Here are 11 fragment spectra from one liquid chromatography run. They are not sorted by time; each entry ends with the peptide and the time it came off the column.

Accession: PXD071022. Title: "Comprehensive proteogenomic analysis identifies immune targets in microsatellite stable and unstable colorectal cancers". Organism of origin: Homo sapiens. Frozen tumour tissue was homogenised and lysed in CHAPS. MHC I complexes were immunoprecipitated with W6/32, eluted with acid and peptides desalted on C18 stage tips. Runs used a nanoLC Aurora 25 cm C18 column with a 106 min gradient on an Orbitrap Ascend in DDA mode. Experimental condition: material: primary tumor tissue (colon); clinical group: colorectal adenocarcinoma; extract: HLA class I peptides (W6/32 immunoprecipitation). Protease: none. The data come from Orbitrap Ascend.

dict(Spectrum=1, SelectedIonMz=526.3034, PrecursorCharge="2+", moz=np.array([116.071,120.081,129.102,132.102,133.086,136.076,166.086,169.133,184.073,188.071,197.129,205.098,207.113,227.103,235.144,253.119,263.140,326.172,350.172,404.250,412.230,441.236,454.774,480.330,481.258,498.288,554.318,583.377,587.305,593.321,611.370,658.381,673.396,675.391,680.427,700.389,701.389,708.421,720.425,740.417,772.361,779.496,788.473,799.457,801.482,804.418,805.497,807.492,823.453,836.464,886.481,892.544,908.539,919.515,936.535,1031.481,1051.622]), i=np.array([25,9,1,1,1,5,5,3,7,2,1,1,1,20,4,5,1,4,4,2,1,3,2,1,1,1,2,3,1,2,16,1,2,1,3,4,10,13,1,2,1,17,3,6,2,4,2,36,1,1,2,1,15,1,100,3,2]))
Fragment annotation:
  116.071 y1
  441.236 y4
  554.318 y5
  498.288 b4
  611.370 b5
  708.421 b6
  807.492 b7
  404.250 b7²⁺
  936.535 b8
  227.103 y2-H2O
  326.172 y3-H2O
  805.497 y7-H2O
  481.258 b4-NH3
  919.515 b8-NH3
  583.377 a5
  680.427 a6
  779.496 a7
  908.539 a8
  169.133 int(PV-CO)
  197.129 int(PV)
  480.330 int(PRLL)
ID: MPRLLPVEP (98%)
RT (min): 87.8

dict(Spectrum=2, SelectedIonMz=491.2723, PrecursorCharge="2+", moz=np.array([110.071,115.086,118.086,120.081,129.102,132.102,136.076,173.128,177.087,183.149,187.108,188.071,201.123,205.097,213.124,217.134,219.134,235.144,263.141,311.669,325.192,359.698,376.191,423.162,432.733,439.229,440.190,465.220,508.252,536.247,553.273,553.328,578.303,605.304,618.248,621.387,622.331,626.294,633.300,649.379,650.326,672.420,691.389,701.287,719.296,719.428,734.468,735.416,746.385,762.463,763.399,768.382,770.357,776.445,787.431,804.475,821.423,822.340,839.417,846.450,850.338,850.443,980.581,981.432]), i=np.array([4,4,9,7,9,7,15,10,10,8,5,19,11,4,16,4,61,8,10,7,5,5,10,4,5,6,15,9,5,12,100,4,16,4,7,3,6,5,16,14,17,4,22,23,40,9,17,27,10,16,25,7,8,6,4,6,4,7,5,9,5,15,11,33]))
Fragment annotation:
  118.086 y1
  219.134 y2
  325.192 b3
  439.229 b4
  553.273 b5
  650.326 b6
  201.123 y2-H2O
  850.443 y8-H2O
  536.247 b5-NH3
  633.300 b6-NH3
  746.385 b7-NH3
  846.450 b8-H2O
  183.149 a2
  622.331 a6
  440.190 int(PNNN)
ID: IPNNNPITV (99%)
RT (min): 61.1

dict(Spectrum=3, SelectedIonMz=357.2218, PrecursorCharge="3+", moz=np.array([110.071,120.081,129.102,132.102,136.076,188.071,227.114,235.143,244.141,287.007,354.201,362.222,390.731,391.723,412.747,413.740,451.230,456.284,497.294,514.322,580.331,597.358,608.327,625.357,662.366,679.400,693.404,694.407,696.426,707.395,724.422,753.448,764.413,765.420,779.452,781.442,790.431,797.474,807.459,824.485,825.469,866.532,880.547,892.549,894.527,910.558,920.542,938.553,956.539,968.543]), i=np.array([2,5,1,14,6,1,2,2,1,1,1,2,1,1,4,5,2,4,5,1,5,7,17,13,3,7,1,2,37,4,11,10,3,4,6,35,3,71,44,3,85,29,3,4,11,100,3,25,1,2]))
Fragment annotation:
  132.102 y1
  244.141 b2
  497.294 b4
  625.357 b5
  724.422 b6
  825.469 b7
  938.553 b8
  227.114 b2-NH3
  608.327 b5-NH3
  707.395 b6-NH3
  354.201 b6-NH3²⁺
  807.459 b7-H2O
  920.542 b8-H2O
  597.358 a5
  696.426 a6
  797.474 a7
  910.558 a8
ID: SRRPQVTLL (99%)
RT (min): 51.9

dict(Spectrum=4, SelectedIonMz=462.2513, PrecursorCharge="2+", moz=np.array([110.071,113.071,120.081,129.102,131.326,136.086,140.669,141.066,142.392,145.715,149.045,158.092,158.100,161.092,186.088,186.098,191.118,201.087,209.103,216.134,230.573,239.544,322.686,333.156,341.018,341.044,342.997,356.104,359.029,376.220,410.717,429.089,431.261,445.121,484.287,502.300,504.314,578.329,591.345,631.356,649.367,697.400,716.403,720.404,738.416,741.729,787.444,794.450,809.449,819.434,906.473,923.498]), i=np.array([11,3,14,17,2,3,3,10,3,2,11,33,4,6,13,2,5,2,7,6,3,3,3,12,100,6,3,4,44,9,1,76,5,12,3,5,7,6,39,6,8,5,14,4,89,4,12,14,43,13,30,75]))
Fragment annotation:
  161.092 y2
  376.220 y4
  504.314 y5
  591.345 y6
  738.416 y7
  809.449 y8
  186.088 b2
  333.156 b3
  720.404 y7-H2O
  158.092 a2
  923.498 parent
  431.261 int(SKSK)
  120.081 imm(F)
ID: NAFSKSKAA (99%)
RT (min): 12.9

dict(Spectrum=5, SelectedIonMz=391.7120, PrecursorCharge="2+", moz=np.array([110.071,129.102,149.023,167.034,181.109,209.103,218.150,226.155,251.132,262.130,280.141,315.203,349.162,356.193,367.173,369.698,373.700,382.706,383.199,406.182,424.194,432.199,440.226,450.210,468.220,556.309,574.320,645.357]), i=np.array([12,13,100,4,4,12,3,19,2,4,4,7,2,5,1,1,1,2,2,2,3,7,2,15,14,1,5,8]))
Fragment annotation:
  218.150 y2
  315.203 y3
  574.320 y6
  645.357 y7
  209.103 b2
  280.141 b3
  367.173 b4
  468.220 b5
  556.309 y6-H2O
  262.130 b3-H2O
  349.162 b4-H2O
  450.210 b5-H2O
  181.109 a2
  440.226 a5
  382.706 parent-H2O²⁺
  383.199 parent-NH3²⁺
  110.071 imm(H)
ID: HAASTPKA (99%)
RT (min): 9.2

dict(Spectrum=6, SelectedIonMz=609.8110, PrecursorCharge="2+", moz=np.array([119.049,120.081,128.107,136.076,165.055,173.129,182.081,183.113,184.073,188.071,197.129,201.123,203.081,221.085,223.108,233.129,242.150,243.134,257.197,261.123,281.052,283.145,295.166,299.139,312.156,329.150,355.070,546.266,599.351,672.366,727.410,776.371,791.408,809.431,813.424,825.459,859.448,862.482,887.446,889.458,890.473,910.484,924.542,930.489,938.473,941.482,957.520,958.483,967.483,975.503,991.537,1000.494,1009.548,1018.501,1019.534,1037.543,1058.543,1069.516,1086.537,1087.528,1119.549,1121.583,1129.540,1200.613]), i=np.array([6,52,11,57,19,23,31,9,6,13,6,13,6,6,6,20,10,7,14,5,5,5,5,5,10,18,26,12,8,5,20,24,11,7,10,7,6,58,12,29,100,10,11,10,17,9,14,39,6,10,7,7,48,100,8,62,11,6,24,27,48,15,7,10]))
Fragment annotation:
  182.081 y1
  329.150 y2
  776.371 y5
  889.458 y6
  1018.501 y7
  1119.549 y8
  201.123 b2
  599.351 b5
  727.410 b6
  890.473 b7
  1037.543 b8
  1000.494 y7-H2O
  183.113 b2-H2O
  312.156 b3-H2O
  1019.534 b8-H2O
  173.129 a2
  862.482 a7
  1009.548 a8
  243.134 int(EI)
  120.081 imm(F)
  136.076 imm(Y)
ID: VTEIRQYFY (99%)
RT (min): 77.4

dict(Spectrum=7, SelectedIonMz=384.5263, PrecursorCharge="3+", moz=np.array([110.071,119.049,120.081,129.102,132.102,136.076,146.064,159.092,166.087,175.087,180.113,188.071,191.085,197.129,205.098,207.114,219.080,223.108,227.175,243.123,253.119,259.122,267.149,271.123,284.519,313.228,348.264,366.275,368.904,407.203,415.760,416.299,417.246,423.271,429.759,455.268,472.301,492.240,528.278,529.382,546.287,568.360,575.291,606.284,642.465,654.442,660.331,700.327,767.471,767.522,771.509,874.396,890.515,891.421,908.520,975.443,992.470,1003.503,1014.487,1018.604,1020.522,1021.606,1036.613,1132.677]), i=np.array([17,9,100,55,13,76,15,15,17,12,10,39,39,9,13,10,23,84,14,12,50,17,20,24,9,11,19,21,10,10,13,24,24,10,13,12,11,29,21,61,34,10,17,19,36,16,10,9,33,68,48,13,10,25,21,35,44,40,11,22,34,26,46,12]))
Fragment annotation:
  132.102 y1
  417.246 y3
  546.287 y4
  660.331 y5
  1020.522 y8
  492.240 b4
  606.284 b5
  891.421 b7
  528.278 y4-H2O
  700.327 y6-NH3
  1003.503 y8-NH3
  271.123 b2-NH3
  874.396 b7-NH3
  120.081 imm(F)
ID: MRFGNEREL (99%)
RT (min): 48.6

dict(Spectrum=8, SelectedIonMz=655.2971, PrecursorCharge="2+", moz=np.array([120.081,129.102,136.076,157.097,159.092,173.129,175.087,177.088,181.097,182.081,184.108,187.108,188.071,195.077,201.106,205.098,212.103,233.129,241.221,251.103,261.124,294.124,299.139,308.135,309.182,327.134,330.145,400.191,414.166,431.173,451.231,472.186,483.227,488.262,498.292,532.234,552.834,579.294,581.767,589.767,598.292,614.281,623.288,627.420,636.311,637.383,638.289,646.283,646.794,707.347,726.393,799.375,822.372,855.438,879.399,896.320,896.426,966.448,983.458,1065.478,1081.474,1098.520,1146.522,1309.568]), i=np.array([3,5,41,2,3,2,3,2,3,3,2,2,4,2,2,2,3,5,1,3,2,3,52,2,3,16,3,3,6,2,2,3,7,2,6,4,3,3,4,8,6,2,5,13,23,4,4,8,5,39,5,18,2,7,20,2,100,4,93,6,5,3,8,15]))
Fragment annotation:
  451.231 y3
  579.294 y4
  636.311 y5
  799.375 y6
  400.191 y6²⁺
  896.426 y7
  983.458 y8
  1146.522 y9
  327.134 b2
  414.166 b3
  879.399 y7-NH3
  483.227 y8-H2O²⁺
  299.139 a2
  233.129 int(PY-CO)
  251.103 int(YS)
  261.124 int(PY)
  120.081 imm(F)
  136.076 imm(Y)
ID: YYSPYGQREF (99%)
RT (min): 64.7

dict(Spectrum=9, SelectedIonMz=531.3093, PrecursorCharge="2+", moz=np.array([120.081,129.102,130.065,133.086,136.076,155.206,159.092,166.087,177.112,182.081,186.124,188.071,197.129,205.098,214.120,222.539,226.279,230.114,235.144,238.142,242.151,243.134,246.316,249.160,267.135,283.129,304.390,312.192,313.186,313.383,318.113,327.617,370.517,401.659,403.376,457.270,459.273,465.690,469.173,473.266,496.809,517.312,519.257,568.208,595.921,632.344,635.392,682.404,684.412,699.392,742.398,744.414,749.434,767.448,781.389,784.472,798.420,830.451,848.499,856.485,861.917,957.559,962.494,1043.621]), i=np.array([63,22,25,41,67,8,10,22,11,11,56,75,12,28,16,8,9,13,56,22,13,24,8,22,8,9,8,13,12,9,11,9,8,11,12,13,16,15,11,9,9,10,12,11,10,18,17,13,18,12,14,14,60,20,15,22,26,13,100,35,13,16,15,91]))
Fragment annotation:
  635.392 y5
  749.434 y6
  848.499 y7
  214.120 b2
  313.186 b3
  767.448 b7
  186.124 a2
  136.076 imm(Y)
ID: NVVNIARYL (95%)
RT (min): 95.2

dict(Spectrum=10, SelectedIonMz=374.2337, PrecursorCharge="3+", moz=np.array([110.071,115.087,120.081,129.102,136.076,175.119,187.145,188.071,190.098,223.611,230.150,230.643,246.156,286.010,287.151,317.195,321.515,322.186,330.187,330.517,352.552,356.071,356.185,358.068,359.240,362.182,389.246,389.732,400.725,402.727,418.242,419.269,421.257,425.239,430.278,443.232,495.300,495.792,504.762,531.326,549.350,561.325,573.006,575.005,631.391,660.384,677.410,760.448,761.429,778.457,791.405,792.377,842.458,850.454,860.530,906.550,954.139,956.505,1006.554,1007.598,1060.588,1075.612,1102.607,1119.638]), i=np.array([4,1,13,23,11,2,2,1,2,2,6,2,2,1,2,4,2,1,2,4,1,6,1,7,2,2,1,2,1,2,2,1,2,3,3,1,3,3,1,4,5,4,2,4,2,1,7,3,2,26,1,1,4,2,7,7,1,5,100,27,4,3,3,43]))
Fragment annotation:
  322.186 y2
  421.257 y3
  549.350 y4
  677.410 y5
  778.457 y6
  389.732 y6²⁺
  906.550 y7
  1007.598 y8
  660.384 y5-NH3
  760.448 y6-H2O
  761.429 y6-NH3
  495.300 y8-H2O²⁺
  495.792 y8-NH3²⁺
  187.145 a2
  120.081 imm(F)
ID: ITKTQKVRF (99%)
RT (min): 25.9

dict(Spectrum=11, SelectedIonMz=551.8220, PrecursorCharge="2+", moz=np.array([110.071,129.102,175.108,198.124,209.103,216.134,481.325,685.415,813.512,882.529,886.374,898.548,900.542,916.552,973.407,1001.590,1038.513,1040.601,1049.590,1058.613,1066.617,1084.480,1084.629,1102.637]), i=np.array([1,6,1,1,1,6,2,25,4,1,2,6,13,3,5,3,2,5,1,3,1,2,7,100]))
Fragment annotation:
  685.415 y5
  813.512 y6
  900.542 y7
  1001.590 y8
  898.548 b8
  882.529 y7-H2O
  175.108 a2
  1102.637 parent
  481.325 int(KPVR)
ID: TTSKPVRKW (99%)
RT (min): 17.3